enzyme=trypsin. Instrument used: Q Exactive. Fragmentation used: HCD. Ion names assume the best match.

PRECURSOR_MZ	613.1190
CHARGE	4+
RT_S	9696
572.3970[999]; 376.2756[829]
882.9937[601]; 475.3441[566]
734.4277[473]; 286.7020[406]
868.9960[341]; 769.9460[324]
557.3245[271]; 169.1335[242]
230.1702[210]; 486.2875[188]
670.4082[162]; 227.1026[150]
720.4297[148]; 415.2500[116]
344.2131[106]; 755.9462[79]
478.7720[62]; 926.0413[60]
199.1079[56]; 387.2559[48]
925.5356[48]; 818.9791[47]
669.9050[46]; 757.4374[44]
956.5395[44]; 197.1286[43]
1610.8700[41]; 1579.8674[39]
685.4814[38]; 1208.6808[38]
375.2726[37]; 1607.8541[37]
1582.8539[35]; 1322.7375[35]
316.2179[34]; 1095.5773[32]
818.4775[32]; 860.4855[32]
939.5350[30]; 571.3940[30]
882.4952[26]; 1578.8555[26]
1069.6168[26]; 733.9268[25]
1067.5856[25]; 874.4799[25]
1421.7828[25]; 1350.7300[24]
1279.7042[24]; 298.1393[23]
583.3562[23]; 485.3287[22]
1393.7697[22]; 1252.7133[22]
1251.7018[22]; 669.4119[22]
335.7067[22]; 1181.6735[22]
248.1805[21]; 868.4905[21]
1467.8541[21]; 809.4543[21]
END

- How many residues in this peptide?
  It has 19 residues.

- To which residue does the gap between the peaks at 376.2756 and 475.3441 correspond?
  The gap equals 99.0685 and corresponds to valine (V), which has a residue mass of 99.0684.

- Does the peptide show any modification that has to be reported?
  Yes, this peptide has a TMT 6/10/11-plex tag on the N-terminus and a TMT 6/10/11-plex tag on K19.

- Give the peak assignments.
  376.2756 -> y1, 475.3441 -> y2, 572.3970 -> y3, 286.7020 -> y3^2+, 685.4814 -> y4, 344.2131 -> b1, 415.2500 -> b2, 486.2875 -> b3, 557.3245 -> b4, 670.4082 -> b5, 757.4374 -> b6, 956.5395 -> b8, 1069.6168 -> b9, 669.9050 -> b11^2+, 1467.8541 -> b12, 734.4277 -> b12^2+, 769.9460 -> b13^2+, 818.4775 -> b14^2+, 882.9937 -> b15^2+, 939.5350 -> b16^2+, 874.4799 -> b15-NH3^2+, 316.2179 -> a1, 387.2559 -> a2, 169.1335 -> internal PV-CO, 197.1286 -> internal PV, 199.1079 -> internal PE-CO, 227.1026 -> internal PE, 298.1393 -> internal EAP, 230.1702 -> whole tag, 818.9791 -> b14^2+ isotope

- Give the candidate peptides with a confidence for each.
  - (tmt)-NAAALSQALRLEAPELPVK(tmt) (very strong)

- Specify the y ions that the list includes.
  y1, y2, y3 and y4.

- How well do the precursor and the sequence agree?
  Theory gives m/z 613.1190; the error is then 0.0 ppm.